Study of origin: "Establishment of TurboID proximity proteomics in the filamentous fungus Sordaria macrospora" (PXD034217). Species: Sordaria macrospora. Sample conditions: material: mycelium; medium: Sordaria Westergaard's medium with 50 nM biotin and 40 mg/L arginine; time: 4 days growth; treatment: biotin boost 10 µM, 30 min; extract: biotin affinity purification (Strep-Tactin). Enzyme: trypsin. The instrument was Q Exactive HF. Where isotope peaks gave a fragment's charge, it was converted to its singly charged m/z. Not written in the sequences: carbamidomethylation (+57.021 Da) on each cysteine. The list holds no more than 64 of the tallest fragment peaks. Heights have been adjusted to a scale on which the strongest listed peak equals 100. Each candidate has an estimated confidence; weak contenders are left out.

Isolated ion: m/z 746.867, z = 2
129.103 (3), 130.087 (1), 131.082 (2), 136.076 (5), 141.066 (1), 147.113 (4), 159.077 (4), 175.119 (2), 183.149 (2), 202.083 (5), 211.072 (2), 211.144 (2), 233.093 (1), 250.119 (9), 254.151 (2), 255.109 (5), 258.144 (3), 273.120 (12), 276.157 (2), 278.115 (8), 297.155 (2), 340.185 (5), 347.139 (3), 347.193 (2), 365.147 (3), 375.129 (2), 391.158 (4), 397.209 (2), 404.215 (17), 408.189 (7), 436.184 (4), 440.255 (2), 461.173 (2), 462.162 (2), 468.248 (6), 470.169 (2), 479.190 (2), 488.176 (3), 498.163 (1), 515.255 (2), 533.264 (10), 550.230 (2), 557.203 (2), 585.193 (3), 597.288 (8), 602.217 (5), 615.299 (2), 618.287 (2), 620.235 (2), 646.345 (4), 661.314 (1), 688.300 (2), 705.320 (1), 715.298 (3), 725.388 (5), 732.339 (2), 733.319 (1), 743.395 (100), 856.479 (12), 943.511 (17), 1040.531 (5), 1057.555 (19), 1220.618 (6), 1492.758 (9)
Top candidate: ASNYNSIPLEGAEK, confident
Molecular formula: C64H101N17O24; Calculated monoisotopic mass: 1491.7205 Da; Cleavages seen: 12 of 13; Protein match: phosphoserine transaminase (SMACR_04494, A0A8S9A163); Location: 407-420; Taxon: Sordaria macrospora; Measured neutral mass: 1491.719 Da
Fragment matches: [(129.10, "y1-H2O"), (130.09, "y1-NH3"), (131.08, "a2"), (136.08, "imm(Y)"), (141.07, "b2-H2O"), (147.11, "y1"), (159.08, "b2"), (183.15, "int(IP-CO)"), (202.08, "int(SN)"), (211.14, "int(IP)"), (250.12, "int(NY-CO)"), (255.11, "b3-H2O"), (258.14, "y2-H2O"), (273.12, "b3"), (276.16, "y2"), (278.12, "int(NY)"), (340.19, "int(PLE)"), (347.19, "y3"), (365.15, "int(SNY)"), (397.21, "int(PLEG)"), (404.22, "y4"), (408.19, "a4"), (436.18, "b4"), (468.25, "int(PLEGA)"), (479.19, "int(SNYN)"), (533.26, "y5"), (550.23, "b5"), (597.29, "int(PLEGAE)"), (620.24, "b6-NH3"), (646.35, "y6"), (725.39, "y7-H2O"), (732.34, "b7-H2O"), (733.32, "b7-NH3"), (743.40, "y7"), (856.48, "y8"), (943.51, "y9"), (1040.53, "y10-NH3"), (1057.56, "y10"), (1220.62, "y11")]